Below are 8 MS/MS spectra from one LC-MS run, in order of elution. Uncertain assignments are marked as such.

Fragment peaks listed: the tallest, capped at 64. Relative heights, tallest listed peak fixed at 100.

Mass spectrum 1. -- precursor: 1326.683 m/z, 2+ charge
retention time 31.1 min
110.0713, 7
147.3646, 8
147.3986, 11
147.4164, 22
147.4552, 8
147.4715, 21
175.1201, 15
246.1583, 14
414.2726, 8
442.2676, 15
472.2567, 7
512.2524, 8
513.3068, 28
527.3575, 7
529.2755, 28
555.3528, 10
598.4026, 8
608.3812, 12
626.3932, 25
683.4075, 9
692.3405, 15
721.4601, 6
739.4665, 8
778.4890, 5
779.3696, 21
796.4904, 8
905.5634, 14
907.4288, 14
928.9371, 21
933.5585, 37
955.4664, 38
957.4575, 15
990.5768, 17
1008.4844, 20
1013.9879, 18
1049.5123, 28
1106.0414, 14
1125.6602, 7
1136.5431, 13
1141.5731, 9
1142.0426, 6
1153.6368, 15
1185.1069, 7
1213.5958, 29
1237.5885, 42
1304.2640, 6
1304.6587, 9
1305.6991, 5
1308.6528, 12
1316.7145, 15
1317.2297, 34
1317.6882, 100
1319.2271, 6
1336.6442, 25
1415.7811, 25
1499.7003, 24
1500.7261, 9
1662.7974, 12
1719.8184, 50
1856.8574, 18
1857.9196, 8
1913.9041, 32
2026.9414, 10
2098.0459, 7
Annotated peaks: 110.0713 [imm(H)]; 175.1201 [y1]; 246.1583 [y2]; 414.2726 [a5]; 442.2676 [b5]; 472.2567 [y4]; 512.2524 [y5-NH3]; 527.3575 [a6]; 529.2755 [y5]; 555.3528 [b6]; 608.3812 [b7-H2O]; 626.3932 [b7]; 692.3405 [y6]; 721.4601 [b8-H2O]; 739.4665 [b8]; 778.4890 [b9-H2O]; 779.3696 [y7]; 796.4904 [b9]; 905.5634 [a10]; 907.4288 [y8]; 928.9371 [y16++]; 933.5585 [b10]; 957.4575 [y17++]; 990.5768 [b11]; 1008.4844 [y9]; 1013.9879 [y18++]; 1049.5123 [y19++]; 1106.0414 [y20++]; 1136.5431 [y10]; 1141.5731 [y21++]; 1153.6368 [b12]; 1185.1069 [y22++]; 1213.5958 [y23++]; 1237.5885 [y11]; 1316.7145 [b13]; 1317.6882 [prec-H2O++]; 1336.6442 [y12]; 1415.7811 [b14]; 1499.7003 [y13]; 1662.7974 [y14]; 1719.8184 [y15]; 1856.8574 [y16]; 1913.9041 [y17]; 2026.9414 [y18]; 2098.0459 [y19]
Candidates:
1. LLGSALALGHGYYVTQTQSYGPEAR	very high
Mods: none | Elemental formula: C119H182N32O37 | Matched intensity: 77% | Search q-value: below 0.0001 | Source protein: Pyruvate ferredoxin oxidoreductase, gamma subunit, putative (DVU_1947, Q72AP5) | Neutral mass: 2651.351 Da

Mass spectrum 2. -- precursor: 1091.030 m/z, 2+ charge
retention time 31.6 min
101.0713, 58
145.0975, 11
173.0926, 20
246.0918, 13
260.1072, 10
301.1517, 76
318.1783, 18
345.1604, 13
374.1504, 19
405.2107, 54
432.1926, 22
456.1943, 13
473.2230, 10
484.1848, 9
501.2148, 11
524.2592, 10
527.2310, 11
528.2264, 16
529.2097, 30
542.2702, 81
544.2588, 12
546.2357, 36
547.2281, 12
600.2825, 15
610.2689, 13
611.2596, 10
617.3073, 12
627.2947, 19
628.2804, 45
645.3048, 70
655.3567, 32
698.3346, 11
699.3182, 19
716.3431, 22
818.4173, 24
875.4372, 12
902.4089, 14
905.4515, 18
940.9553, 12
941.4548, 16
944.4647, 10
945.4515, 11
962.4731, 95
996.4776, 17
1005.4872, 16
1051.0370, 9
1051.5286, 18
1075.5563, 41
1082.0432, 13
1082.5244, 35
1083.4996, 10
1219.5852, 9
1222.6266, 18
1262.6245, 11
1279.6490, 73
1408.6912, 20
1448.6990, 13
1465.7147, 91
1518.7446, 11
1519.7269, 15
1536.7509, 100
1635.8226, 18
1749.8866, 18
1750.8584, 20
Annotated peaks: 101.0713 [imm(Q)]; 145.0975 [a2]; 173.0926 [b2]; 246.0918 [MN internal]; 260.1072 [QM internal]; 301.1517 [b3]; 318.1783 [y3]; 345.1604 [MNV internal]; 374.1504 [QMN internal]; 405.2107 [y4]; 432.1926 [b4]; 473.2230 [QMNV internal]; 524.2592 [y5-H2O]; 528.2264 [b5-H2O]; 529.2097 [b5-NH3]; 542.2702 [y5]; 546.2357 [b5]; 617.3073 [a6]; 627.2947 [b6-H2O]; 628.2804 [b6-NH3]; 645.3048 [b6]; 655.3567 [y6]; 698.3346 [b7-H2O]; 699.3182 [b7-NH3]; 716.3431 [b7]; 818.4173 [y7]; 875.4372 [y17++]; 902.4089 [b9]; 905.4515 [y8]; 940.9553 [y18++]; 941.4548 [y18++ iso1]; 944.4647 [y9-H2O]; 945.4515 [y9-NH3]; 962.4731 [y9]; 996.4776 [y19-NH3++]; 1075.5563 [y10]; 1082.5244 [prec-NH3++]; 1219.5852 [b12]; 1222.6266 [y11]; 1262.6245 [y12-NH3]; 1279.6490 [y12]; 1408.6912 [y13]; 1448.6990 [y14-NH3]; 1465.7147 [y14]; 1518.7446 [y15-H2O]; 1519.7269 [y15-NH3]; 1536.7509 [y15]; 1635.8226 [y16]
Candidates:
1. TAQMNVAGEGFIGSYLHSNGK	very high
Mods: none | Elemental formula: C94H145N27O31S | Matched intensity: 87% | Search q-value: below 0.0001 | Source protein: Elongation factor Ts (tsf, Q72DQ6) | Neutral mass: 2180.045 Da

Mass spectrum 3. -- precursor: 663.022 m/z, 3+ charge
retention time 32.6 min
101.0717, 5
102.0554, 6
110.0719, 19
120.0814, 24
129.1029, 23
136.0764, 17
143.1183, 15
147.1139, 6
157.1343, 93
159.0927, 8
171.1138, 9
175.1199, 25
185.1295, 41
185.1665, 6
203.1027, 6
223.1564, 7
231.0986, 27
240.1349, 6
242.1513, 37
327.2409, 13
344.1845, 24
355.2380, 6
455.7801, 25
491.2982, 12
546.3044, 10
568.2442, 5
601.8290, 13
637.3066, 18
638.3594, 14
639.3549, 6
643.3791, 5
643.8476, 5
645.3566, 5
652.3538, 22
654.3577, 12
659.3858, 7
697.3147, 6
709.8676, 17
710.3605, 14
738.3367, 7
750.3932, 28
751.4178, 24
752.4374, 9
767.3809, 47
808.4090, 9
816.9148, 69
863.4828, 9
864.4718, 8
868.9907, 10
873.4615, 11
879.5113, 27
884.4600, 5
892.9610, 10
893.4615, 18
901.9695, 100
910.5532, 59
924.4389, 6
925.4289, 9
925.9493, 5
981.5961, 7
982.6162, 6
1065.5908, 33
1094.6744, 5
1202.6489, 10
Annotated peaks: 101.0717 [imm(Q)]; 110.0719 [imm(H)]; 120.0814 [imm(F)]; 143.1183 [LG-CO internal]; 157.1343 [a2]; 159.0927 [imm(W)]; 171.1138 [LG internal]; 175.1199 [y1]; 185.1295 [b2]; 242.1513 [b3]; 327.2409 [a4]; 355.2380 [b4]; 491.2982 [y4]; 601.8290 [y9++]; 652.3538 [y10++]; 709.8676 [y11++]; 767.3809 [y12++]; 808.4090 [y13-NH3++]; 816.9148 [y13++]; 873.4615 [y14++]; 879.5113 [y7]; 892.9610 [y15-H2O++]; 893.4615 [y15-NH3++]; 901.9695 [y15++]; 1065.5908 [y8]; 1202.6489 [y9]
Candidates:
1. ALGLVDDTHWQLFSTKR	very high
Mods: none | Elemental formula: C90H139N25O26 | Matched intensity: 60% | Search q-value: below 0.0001 | Source protein: tRNA uridine 5-carboxymethylaminomethyl modification enzyme MnmG (mnmG, Q72B11) | Neutral mass: 1986.044 Da
Looks chimeric with: TELAPGLLQNLR/2 at m/z 662.89, with 231.0986 [b2]; 344.1845 [b3]; 910.5532 [y8]; 981.5961 [y9]; 1094.6744 [y10]

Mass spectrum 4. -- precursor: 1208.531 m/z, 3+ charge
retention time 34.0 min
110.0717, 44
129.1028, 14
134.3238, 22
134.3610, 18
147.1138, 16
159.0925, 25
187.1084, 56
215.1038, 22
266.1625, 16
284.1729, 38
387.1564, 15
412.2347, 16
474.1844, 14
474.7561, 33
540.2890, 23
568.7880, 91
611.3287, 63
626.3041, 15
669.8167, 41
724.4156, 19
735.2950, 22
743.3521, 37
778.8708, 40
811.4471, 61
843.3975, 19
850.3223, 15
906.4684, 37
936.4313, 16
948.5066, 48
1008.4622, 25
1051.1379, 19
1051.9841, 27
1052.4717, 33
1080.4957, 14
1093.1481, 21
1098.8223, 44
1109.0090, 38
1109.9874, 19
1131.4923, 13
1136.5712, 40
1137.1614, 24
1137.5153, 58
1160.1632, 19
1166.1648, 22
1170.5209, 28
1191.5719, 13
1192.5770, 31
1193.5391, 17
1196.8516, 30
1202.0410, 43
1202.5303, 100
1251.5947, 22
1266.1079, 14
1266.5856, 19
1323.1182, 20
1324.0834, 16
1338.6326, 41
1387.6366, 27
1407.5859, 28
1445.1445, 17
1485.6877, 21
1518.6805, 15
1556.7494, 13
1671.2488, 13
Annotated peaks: 110.0717 [imm(H)]; 129.1028 [y1-H2O]; 147.1138 [y1]; 159.0925 [imm(W)]; 187.1084 [a2]; 215.1038 [b2]; 266.1625 [y2-H2O]; 284.1729 [y2]; 387.1564 [b4]; 412.2347 [y3]; 474.1844 [b5]; 474.7561 [y8++]; 540.2890 [y4]; 568.7880 [y10++]; 611.3287 [y5]; 626.3041 [y11++]; 669.8167 [y12++]; 724.4156 [y6]; 735.2950 [b7]; 743.3521 [y13++]; 778.8708 [y14++]; 811.4471 [y7]; 843.3975 [y15++]; 850.3223 [b8]; 936.4313 [y16++]; 948.5066 [y8]; 1008.4622 [y18++]; 1051.9841 [y19++]; 1098.8223 [y29+++]; 1109.0090 [y20++]; 1136.5712 [y10]; 1137.1614 [y30+++]; 1193.5391 [y21-NH3++]; 1202.0410 [y21++]; 1202.5303 [prec-H2O+++]; 1251.5947 [y11]; 1323.1182 [y23++]; 1338.6326 [y12]; 1387.6366 [y24++]; 1407.5859 [b12]; 1445.1445 [y25++]; 1485.6877 [y13]; 1518.6805 [y26++]; 1556.7494 [y14]
Candidates:
1. DVDGSNFDENKWNSGSWEAFSDGMHSIAQQHK	very high
Mods: none | Elemental formula: C155H219N45O55S | Matched intensity: 75% | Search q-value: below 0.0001 | Source protein: Porin (DVU_0273, Q72FE1) | Neutral mass: 3622.571 Da

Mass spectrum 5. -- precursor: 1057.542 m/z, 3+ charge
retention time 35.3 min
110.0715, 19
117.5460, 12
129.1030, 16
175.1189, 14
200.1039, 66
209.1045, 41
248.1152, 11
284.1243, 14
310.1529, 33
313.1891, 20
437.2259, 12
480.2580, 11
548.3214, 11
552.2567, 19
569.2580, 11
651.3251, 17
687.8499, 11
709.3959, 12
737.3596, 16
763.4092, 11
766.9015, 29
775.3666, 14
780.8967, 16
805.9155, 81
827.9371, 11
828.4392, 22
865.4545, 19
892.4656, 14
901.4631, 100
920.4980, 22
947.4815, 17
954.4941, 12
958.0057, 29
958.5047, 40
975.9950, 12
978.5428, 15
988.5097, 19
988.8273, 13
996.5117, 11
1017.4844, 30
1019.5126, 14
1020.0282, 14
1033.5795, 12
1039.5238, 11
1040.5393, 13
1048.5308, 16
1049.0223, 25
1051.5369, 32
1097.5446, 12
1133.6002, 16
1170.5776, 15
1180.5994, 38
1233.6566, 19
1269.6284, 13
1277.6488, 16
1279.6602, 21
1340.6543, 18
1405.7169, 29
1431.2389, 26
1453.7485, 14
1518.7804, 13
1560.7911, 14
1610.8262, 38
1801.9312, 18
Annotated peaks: 110.0715 [imm(H)]; 175.1189 [y1]; 209.1045 [b2]; 310.1529 [b3]; 480.2580 [y4]; 687.8499 [b13++]; 737.3596 [y6]; 763.4092 [b7]; 780.8967 [b14++]; 805.9155 [y14++]; 865.4545 [y7]; 947.4815 [y16++]; 954.4941 [y25+++]; 975.9950 [y17++]; 978.5428 [y8]; 1019.5126 [y18++]; 1039.5238 [b19++]; 1051.5369 [prec-H2O+++]; 1133.6002 [b10]; 1180.5994 [y10]; 1277.6488 [b12]; 1279.6602 [y11]; 1431.2389 [y25++]; 1560.7911 [b14]; 1610.8262 [y14]
Candidates:
1. HATPKLDQLESGPWPSFVSDIKQEAAYR	very high
Mods: none | Elemental formula: C143H216N38O44 | Matched intensity: 41% | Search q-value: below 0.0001 | Source protein: Sulfite reductase, dissimilatory-type subunit alpha (dsvA, P45574) | Neutral mass: 3169.604 Da

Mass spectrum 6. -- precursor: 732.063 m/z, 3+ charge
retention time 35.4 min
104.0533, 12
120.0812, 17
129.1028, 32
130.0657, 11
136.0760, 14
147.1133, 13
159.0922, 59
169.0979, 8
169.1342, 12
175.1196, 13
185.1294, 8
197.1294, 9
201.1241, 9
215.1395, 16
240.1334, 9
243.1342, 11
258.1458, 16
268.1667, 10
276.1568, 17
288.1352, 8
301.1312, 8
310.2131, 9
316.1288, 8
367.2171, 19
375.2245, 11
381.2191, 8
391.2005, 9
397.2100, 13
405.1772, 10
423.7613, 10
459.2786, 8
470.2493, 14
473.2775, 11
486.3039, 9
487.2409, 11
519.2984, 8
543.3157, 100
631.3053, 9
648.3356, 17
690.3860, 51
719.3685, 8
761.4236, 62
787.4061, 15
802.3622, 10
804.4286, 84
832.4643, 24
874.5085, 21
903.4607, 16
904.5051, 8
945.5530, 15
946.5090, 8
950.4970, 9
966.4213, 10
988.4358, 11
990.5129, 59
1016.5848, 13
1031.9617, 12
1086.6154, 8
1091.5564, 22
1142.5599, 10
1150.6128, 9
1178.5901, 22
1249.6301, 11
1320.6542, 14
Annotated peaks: 120.0812 [imm(F)]; 129.1028 [y1-H2O]; 130.0657 [y2-NH3++]; 136.0760 [imm(Y)]; 147.1133 [y1]; 159.0922 [imm(W)]; 169.0979 [PA internal]; 185.1294 [IA internal]; 215.1395 [a2]; 243.1342 [b2]; 258.1458 [y2-H2O]; 268.1667 [PAV internal]; 276.1568 [y2]; 288.1352 [TW internal]; 301.1312 [WN internal]; 375.2245 [y3]; 381.2191 [b6++]; 391.2005 [YNI internal]; 397.2100 [PAVE internal]; 473.2775 [b8++]; 487.2409 [y8-NH3++]; 519.2984 [KYNI internal]; 543.3157 [y5]; 631.3053 [b5-NH3]; 648.3356 [b5]; 690.3860 [y6]; 761.4236 [b6]; 787.4061 [y7-NH3]; 804.4286 [y7]; 874.5085 [b7]; 903.4607 [y16-H2O++]; 945.5530 [b8]; 990.5129 [y8]; 1016.5848 [b9]; 1091.5564 [y9]; 1178.5901 [y10]; 1249.6301 [y11]; 1320.6542 [y12]
Candidates:
1. IEKYNIIAASTWNFPAVEK	very high
Mods: none | Elemental formula: C103H156N24O29 | Matched intensity: 75% | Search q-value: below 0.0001 | Source protein: Coenzyme F420 hydrogenase subunit alpha (fruA, Q6LXG9) | Neutral mass: 2193.167 Da

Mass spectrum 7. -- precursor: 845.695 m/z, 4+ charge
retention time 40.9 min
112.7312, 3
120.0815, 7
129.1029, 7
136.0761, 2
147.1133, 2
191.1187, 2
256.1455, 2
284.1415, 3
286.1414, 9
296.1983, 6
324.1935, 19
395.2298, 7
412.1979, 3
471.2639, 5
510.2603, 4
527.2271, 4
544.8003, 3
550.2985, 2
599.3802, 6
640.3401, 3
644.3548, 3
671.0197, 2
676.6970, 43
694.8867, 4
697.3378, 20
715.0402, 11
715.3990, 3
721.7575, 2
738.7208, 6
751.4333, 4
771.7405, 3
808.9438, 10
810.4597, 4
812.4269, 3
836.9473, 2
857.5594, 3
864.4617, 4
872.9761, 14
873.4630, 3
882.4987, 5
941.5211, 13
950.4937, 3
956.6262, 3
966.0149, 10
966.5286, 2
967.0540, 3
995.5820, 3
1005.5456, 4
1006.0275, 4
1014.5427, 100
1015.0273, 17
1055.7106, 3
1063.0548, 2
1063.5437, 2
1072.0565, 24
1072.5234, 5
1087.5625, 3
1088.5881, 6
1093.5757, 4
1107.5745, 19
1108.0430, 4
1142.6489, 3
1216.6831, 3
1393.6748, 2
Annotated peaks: 120.0815 [imm(F)]; 129.1029 [y1-H2O]; 147.1133 [y1]; 191.1187 [a2]; 857.5594 [y8]; 956.6262 [y9]; 967.0540 [y19++]
Candidates:
1. AFFEVEHEMNNVSFSLADGSIVVTSPAIIKK	low
Neutral mass: 3378.751 Da

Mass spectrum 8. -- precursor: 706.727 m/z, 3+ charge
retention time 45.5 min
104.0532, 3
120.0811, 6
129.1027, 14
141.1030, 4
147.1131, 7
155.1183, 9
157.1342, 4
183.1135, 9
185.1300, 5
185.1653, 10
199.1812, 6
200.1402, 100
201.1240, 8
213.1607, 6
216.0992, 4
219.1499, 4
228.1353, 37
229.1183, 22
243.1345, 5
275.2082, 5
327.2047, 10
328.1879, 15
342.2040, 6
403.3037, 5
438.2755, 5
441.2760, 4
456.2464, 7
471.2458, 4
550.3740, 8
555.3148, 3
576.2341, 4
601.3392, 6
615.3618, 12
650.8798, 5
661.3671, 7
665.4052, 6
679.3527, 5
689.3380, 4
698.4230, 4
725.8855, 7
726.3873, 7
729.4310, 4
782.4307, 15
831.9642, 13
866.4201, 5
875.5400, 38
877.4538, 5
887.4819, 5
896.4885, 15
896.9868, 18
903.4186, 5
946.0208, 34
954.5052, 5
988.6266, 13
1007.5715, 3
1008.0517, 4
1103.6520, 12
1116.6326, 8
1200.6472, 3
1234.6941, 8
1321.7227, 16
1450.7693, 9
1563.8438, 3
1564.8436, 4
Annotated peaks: 104.0532 [imm(M)]; 120.0811 [imm(F)]; 129.1027 [y1-H2O]; 147.1131 [y1]; 185.1653 [IV-CO internal]; 200.1402 [a2]; 201.1240 [VE-CO internal]; 213.1607 [IV internal]; 228.1353 [b2]; 229.1183 [VE internal]; 243.1345 [LE internal]; 275.2082 [y2]; 327.2047 [b3]; 328.1879 [VEV internal]; 342.2040 [IVE internal]; 403.3037 [y3]; 438.2755 [y7++]; 441.2760 [IVEV internal]; 456.2464 [b4]; 471.2458 [EVLE internal]; 550.3740 [y4]; 555.3148 [b5]; 601.3392 [PIDFK internal]; 661.3671 [y11++]; 665.4052 [y5]; 725.8855 [y12++]; 726.3873 [y12++ iso1]; 729.4310 [PIDFKK internal]; 782.4307 [y13++]; 831.9642 [y14++]; 875.5400 [y7]; 887.4819 [y15-H2O++]; 896.4885 [y15++]; 896.9868 [y15++ iso1]; 946.0208 [y16++]; 988.6266 [y8]; 1103.6520 [y9]; 1234.6941 [y10]; 1321.7227 [y11]; 1450.7693 [y12]; 1563.8438 [y13]; 1564.8436 [y13 iso1]
Candidates:
1. NIVEVLESMDLPIDFKKK	very high
Mods: none | Elemental formula: C96H160N22O29S | Matched intensity: 82% | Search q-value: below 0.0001 | Source protein: Uncharacterized protein (MMP0432, Q6M040) | Neutral mass: 2117.159 Da

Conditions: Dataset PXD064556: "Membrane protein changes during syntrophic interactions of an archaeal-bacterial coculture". The study covers Nitratidesulfovibrio vulgaris str. Hildenborough and Methanococcus maripaludis S2. The study examines how membrane proteins change when the methanogenic archaeon Methanococcus maripaludis grows in syntrophic coculture with the bacterium Desulfovibrio vulgaris. Monocultures of each partner and cocultures were grown anaerobically in CCMA medium to stationary phase, in 5 biological replicates each, and analysed by label-free proteomics. Sample details: material: whole cells; medium: CCMA medium, anaerobic, 37 °C; time: stationary phase. Peptides were generated by digestion with trypsin. Fragmentation was carried out by HCD, with Orbitrap Exploris 480 as the instrument.